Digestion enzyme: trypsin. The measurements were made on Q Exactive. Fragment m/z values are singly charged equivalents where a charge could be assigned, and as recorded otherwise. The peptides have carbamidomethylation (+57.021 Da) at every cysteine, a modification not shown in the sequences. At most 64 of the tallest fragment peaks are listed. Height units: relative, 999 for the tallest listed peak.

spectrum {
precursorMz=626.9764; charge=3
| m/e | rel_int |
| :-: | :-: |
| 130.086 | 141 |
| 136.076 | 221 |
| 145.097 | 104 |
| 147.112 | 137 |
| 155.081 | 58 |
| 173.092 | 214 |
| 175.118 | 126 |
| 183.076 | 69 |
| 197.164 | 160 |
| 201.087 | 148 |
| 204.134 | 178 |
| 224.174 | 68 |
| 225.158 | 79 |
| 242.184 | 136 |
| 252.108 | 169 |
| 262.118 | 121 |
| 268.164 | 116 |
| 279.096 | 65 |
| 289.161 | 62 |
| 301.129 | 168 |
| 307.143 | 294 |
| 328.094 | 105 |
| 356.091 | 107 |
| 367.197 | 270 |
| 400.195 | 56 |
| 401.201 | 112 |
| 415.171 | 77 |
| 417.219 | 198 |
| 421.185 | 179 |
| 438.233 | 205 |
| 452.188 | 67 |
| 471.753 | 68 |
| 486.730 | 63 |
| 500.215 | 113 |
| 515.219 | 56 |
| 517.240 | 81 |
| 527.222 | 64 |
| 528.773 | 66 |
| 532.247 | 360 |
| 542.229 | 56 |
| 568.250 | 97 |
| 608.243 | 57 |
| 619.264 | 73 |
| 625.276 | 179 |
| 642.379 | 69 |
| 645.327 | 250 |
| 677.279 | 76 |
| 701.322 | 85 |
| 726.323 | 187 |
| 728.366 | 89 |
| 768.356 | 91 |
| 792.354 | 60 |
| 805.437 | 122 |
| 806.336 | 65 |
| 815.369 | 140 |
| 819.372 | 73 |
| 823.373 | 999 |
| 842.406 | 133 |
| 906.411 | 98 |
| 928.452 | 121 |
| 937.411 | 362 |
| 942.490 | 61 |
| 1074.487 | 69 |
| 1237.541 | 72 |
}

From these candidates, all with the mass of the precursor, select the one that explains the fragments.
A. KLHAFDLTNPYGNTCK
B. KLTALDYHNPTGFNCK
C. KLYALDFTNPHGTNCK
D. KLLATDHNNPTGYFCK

The answer is KLTALDYHNPTGFNCK, option B. The matched b and y ions number 4 for A, 18 for B, 5 for C and 7 for D.

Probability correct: 99%
Peak labels: y1-NH3 = 130.09 | imm Y = 136.08 | int(TA-CO) = 145.10 | y1 = 147.11 | int(TA-H2O) = 155.08 | int(TA) = 173.09 | b2-H2O = 224.17 | b2-NH3 = 225.16 | b2 = 242.18 | int(HN) = 252.11 | int(FN) = 262.12 | int(DY) = 279.10 | int(YH) = 301.13 | y2 = 307.14 | int(TALD) = 401.20 | int(YHN) = 415.17 | y3 = 421.19 | b8²⁺ = 471.75 | int(PTGFN) = 517.24 | b9²⁺ = 528.77 | y4 = 568.25 | y5-NH3 = 608.24 | y10²⁺ = 619.26 | y5 = 625.28 | b6 = 642.38 | y6 = 726.32 | b7 = 805.44 | y7-NH3 = 806.34 | y14²⁺ = 819.37 | y7 = 823.37 | y8 = 937.41 | b8 = 942.49 | y9 = 1074.49 | y10 = 1237.54